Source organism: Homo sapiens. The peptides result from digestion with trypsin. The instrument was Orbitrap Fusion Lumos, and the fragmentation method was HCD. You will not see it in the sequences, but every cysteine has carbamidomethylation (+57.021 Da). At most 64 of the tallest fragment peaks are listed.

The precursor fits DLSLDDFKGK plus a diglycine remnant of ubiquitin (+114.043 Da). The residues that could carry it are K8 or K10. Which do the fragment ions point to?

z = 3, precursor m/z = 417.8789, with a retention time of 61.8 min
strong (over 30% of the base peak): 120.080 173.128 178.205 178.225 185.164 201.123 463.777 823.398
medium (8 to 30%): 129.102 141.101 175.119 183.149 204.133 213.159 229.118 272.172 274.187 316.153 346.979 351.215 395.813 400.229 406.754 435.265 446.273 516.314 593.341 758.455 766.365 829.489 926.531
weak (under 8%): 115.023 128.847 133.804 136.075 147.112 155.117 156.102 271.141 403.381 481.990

Placement on K8 fits y1 at 147.112 and y2 at 204.133; placement on K10 does not. The site turns out to be K8: DLSLDDFK[GG]GK.

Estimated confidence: confident
Peak identities:
201.123: a2
120.080: F immonium
823.398: y6
129.102: y1-18
446.273: y3
204.133: y2
229.118: b2
593.341: y4
316.153: b3
147.112: y1